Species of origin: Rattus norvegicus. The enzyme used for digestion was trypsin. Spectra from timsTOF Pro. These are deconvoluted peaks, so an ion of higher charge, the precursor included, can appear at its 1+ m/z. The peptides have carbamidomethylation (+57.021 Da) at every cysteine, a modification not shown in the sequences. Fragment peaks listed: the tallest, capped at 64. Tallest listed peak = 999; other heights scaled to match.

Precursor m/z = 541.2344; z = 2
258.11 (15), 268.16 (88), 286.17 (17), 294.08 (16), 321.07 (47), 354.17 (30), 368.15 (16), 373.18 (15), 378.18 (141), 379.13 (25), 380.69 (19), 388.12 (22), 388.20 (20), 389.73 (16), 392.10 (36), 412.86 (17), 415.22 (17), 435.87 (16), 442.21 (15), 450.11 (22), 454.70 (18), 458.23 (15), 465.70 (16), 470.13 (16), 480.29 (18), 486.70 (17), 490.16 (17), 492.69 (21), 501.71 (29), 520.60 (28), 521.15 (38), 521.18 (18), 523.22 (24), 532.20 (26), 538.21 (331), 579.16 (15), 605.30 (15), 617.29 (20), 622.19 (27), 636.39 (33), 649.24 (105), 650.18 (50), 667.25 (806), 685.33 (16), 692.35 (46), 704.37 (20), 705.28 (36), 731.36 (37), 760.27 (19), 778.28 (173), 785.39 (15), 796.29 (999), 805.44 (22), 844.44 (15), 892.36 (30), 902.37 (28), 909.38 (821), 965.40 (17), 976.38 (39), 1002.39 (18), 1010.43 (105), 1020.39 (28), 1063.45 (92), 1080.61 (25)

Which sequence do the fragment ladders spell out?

The neutral mass of the precursor (m/z 541.2344, 2+) is 1080.454 Da.

From a start of water plus a proton (19.018), the y ions read from the C-terminal end:
y? 378.18: +359.16 = a gap (residues unknown)
y? 538.21: +160.03 = C(+57.02)
y? 667.25: +129.04 = E
y? 796.29: +129.04 = E
y? 909.38: +113.09 = L/I
y? 1010.43: +101.05 = T
MH+ exceeds the last y ion by 71.03, corresponding to A

b series, reading in from the N-terminus, initial value a proton (1.007):
b? 286.17: +285.16 = perhaps E + R, or V + W (order unknown)
b? 415.22: +129.05 = E

Together the steps give ATLEEC{359.16}, with each open stretch written as its mass. Each L may be isoleucine.

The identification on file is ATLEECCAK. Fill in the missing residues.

- C[+57.0215]AK: calculated 359.163, observed 359.16
Calculated mass 1080.458 Da; observed 1080.454 Da.

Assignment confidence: 99%
Matched peaks: 378.18 -> y3 | 538.21 -> y4 | 667.25 -> y5 | 796.29 -> y6 | 909.38 -> y7 | 1010.43 -> y8 | 286.17 -> b3 | 415.22 -> b4 | 521.18 -> y4-NH3 | 649.24 -> y5-H2O | 778.28 -> y6-H2O | 268.16 -> b3-H2O | 321.07 -> int. CC | 392.10 -> int. CCA | 450.11 -> int. ECC | 521.15 -> int. ECCA | 532.20 -> int. LEEC | 579.16 -> int. EECC